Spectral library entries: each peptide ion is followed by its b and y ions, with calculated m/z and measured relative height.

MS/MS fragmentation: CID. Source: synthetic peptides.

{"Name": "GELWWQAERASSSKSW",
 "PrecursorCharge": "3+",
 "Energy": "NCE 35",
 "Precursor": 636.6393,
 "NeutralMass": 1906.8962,
 "mz": [187.071, 205.097, 254.132, 292.129, 300.155, 341.164, 420.224, 454.733, 486.235, 507.256, 519.254, 554.773, 578.780, 594.288, 614.299, 618.802, 657.815, 672.314, 681.320, 701.331, 711.842, 744.847, 752.357, 800.373, 804.881, 808.894, 852.410, 861.423, 871.410, 908.458, 925.945, 1000.452, 1037.501, 1108.538, 1156.553, 1227.591, 1236.597, 1314.623, 1488.687],
 "intensity": [22, 40, 8, 75, 136, 8, 28, 150, 216, 118, 120, 252, 225, 502, 279, 457, 361, 100, 248, 115, 736, 58, 155, 78, 999, 168, 354, 580, 47, 13, 11, 42, 6, 3, 5, 2, 1, 2, 2],
 "assignment": ["b_2", "y_1", "y_4^2", "y_2", "b_3", "y_6^2", "y_3", "y_8^2", "b_4", "y_4", "y_9^2", "y_10^2", "b_9^2", "y_5", "b_10^2", "y_11^2", "b_11^2", "b_5", "y_6", "b_12^2", "y_12^2", "b_13^2", "y_7", "b_6", "y_13^2", "b_14^2", "b_15^2", "y_14^2", "b_7", "y_8", "y_15^2", "b_8", "y_9", "y_10", "b_9", "b_10", "y_11", "b_11", "b_13"]}

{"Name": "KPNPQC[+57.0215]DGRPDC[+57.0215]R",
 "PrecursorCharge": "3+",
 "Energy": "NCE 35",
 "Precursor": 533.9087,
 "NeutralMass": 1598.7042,
 "mz": [168.078, 175.119, 226.155, 274.118, 283.158, 335.150, 340.198, 352.169, 363.174, 380.680, 437.251, 438.193, 450.177, 518.208, 527.248, 547.229, 565.309, 575.775, 582.238, 630.764, 633.288, 687.786, 703.330, 713.304, 725.340, 736.312, 760.352, 840.367, 875.379, 897.388, 1260.521],
 "intensity": [1, 8, 42, 12, 2, 999, 17, 6, 1, 976, 3, 11, 6, 28, 29, 66, 3, 4, 14, 422, 995, 252, 1, 37, 6, 710, 31, 512, 1, 2, 1],
 "assignment": ["y_2^2", "y_1", "b_2", "y_4^2", "b_5^2", "y_2", "b_3", "y_5^2", "b_6^2", "y_6^2", "b_4", "y_7^2", "y_3", "y_8^2", "b_9^2", "y_4", "b_5", "b_10^2", "y_9^2", "y_10^2", "b_11^2", "y_11^2", "y_5", "b_12^2", "b_6", "y_12^2", "y_6", "b_7", "y_7", "b_8", "y_10"]}

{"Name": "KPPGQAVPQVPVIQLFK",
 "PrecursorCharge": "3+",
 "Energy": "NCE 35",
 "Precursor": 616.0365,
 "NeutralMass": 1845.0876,
 "mz": [204.136, 226.155, 254.648, 268.166, 290.166, 294.181, 323.208, 324.708, 339.700, 380.229, 388.227, 407.265, 452.256, 472.302, 501.790, 508.288, 535.324, 536.332, 550.317, 579.325, 584.858, 599.851, 634.392, 648.408, 656.393, 678.393, 720.422, 747.476, 762.451, 775.446, 776.964, 810.977, 844.529, 850.498, 859.504, 903.505, 943.598, 1002.573, 1071.656, 1168.709, 1267.777],
 "intensity": [1, 32, 1, 2, 3, 10, 1, 2, 37, 12, 15, 8, 189, 55, 673, 8, 16, 10, 152, 31, 413, 14, 12, 73, 14, 366, 9, 33, 4, 33, 24, 34, 999, 19, 3, 102, 53, 388, 8, 49, 1],
 "assignment": ["y_3^2", "b_2", "b_5^2", "y_4^2", "b_6^2", "y_2", "b_3", "y_5^2", "b_7^2", "b_4", "b_8^2", "y_3", "b_9^2", "y_8^2", "b_10^2", "b_5", "y_4", "y_9^2", "b_11^2", "b_6", "y_10^2", "b_12^2", "y_11^2", "y_5", "b_13^2", "b_7", "b_14^2", "y_6", "y_14^2", "b_8", "b_15^2", "y_15^2", "y_7", "b_16^2", "y_16^2", "b_9", "y_8", "b_10", "y_9", "y_10", "y_11"]}

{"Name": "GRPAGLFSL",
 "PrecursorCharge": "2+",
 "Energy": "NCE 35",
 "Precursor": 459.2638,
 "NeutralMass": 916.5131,
 "mz": [132.102, 214.130, 219.134, 220.124, 276.666, 311.183, 350.200, 366.202, 382.220, 393.716, 430.753, 439.241, 479.286, 536.308, 552.325, 607.345, 699.394, 704.398, 786.426],
 "intensity": [22, 70, 399, 36, 2, 4, 124, 169, 30, 999, 10, 27, 14, 15, 291, 1, 663, 129, 239],
 "assignment": ["y_1", "b_2", "y_2", "b_5^2", "b_6^2", "b_3", "b_7^2", "y_3", "b_4", "b_8^2", "y_8^2", "b_5", "y_4", "y_5", "b_6", "y_6", "b_7", "y_7", "b_8"]}

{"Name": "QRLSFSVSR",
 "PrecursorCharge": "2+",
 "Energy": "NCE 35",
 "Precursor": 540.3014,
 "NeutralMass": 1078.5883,
 "mz": [175.119, 243.145, 262.151, 285.167, 298.164, 360.195, 361.219, 398.222, 398.251, 409.730, 448.251, 453.246, 476.272, 485.283, 595.320, 632.352, 682.352, 719.383, 795.436, 818.452, 905.484, 951.537],
 "intensity": [307, 6, 150, 258, 6, 21, 115, 55, 55, 25, 400, 58, 141, 61, 320, 114, 623, 187, 999, 421, 383, 2],
 "assignment": ["y_1", "b_4^2", "y_2", "b_2", "y_5^2", "b_6^2", "y_3", "y_7^2", "b_3", "b_7^2", "y_4", "b_8^2", "y_8^2", "b_4", "y_5", "b_5", "y_6", "b_6", "y_7", "b_7", "b_8", "y_8"]}

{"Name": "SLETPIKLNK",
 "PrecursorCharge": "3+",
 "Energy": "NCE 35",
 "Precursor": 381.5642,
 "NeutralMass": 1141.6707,
 "mz": [131.081, 147.113, 187.624, 201.123, 251.671, 261.156, 308.213, 330.166, 356.739, 374.240, 407.263, 431.214, 471.785, 498.790, 502.335, 528.266, 528.327, 615.419, 641.350, 712.472, 769.445, 813.519, 882.529],
 "intensity": [2, 27, 9, 999, 18, 36, 11, 37, 371, 34, 651, 12, 72, 24, 47, 347, 347, 24, 5, 187, 1, 4, 1],
 "assignment": ["y_2^2", "y_1", "y_3^2", "b_2", "y_4^2", "y_2", "y_5^2", "b_3", "y_6^2", "y_3", "y_7^2", "b_4", "y_8^2", "b_9^2", "y_4", "b_5", "y_9^2", "y_5", "b_6", "y_6", "b_7", "y_7", "b_8"]}